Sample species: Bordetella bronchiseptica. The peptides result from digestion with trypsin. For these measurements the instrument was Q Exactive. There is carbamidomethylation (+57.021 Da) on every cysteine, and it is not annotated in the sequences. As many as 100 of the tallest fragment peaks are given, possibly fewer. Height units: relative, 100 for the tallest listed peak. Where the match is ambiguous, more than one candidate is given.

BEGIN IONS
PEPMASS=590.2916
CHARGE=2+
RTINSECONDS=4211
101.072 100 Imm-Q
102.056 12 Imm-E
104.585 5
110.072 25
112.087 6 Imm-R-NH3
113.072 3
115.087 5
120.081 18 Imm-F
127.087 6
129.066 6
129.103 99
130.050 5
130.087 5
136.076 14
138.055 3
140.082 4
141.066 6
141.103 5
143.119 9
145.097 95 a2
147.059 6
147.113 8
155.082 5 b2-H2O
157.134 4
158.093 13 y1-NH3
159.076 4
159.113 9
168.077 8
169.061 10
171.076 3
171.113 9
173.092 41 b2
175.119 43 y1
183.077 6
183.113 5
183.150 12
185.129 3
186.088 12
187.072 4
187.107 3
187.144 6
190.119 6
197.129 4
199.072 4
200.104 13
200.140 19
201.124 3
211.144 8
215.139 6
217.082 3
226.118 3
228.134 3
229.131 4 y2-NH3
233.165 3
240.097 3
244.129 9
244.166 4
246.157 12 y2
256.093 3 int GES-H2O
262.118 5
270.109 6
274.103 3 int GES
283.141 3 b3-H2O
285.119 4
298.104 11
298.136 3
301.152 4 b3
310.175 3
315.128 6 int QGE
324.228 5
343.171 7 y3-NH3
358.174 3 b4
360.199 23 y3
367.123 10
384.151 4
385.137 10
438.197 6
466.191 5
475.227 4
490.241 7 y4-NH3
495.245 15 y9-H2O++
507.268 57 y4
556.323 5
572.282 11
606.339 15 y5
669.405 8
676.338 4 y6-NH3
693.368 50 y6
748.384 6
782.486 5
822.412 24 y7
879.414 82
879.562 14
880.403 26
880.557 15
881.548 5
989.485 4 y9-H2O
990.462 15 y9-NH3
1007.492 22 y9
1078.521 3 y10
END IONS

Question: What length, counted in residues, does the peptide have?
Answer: Residues: 11.

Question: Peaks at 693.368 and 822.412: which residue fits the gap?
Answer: The interval measures 129.044 and matches glutamate (E), residue mass 129.043.

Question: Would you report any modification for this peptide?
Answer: No, none.

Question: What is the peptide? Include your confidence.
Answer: TAQGESVFNAR
Certainty: 0.99